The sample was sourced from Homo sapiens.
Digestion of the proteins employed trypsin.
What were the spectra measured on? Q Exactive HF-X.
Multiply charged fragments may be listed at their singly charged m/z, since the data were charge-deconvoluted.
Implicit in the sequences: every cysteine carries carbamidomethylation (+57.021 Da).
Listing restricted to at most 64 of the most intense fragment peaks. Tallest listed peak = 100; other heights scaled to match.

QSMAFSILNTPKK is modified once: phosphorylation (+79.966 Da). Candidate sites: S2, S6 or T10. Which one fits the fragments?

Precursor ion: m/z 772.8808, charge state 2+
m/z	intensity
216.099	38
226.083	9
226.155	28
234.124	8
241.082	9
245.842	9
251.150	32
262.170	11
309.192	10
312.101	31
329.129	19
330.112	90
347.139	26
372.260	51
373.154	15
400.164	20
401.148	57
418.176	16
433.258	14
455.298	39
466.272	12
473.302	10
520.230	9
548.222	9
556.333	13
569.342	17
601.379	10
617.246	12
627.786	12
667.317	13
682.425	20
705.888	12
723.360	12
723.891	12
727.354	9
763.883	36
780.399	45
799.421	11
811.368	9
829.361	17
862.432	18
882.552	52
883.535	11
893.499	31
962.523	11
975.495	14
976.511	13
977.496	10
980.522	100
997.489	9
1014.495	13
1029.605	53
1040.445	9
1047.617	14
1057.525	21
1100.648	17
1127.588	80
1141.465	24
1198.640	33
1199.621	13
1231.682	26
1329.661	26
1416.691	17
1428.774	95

It is T10, and not S6, that fits y5 at 667.317, y6 at 780.399 and y7 at 893.499. Agreement with y6 at 780.399, y8 at 980.522 and y9 at 1127.588 is found for T10 but not for S2. So it is T10: QSMAFSILNT(ph)PKK.

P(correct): 99%
Annotation: {"y8": 980.522, "b3-NH3": 330.112, "y9": 1127.588, "b4-NH3": 401.148, "y9-H3PO4": 1029.605, "y8-H3PO4": 882.552, "y3": 372.260, "y6": 780.399, "y4-H3PO4": 455.298, "b2": 216.099, "p-H2O²⁺": 763.883, "y10": 1198.640, "y7": 893.499, "internal PK": 226.155, "b3": 347.139, "y11": 1329.661, "y11-H3PO4": 1231.682, "b4-H2O": 400.164, "y6-H3PO4": 682.425, "b3-H2O": 329.129, "y5-H3PO4": 569.342, "y12": 1416.691, "y10-H3PO4": 1100.648, "b4": 418.176, "y5": 667.317, "p-H3PO4²⁺": 723.891, "y8-H2O": 962.523, "b5-NH3": 548.222}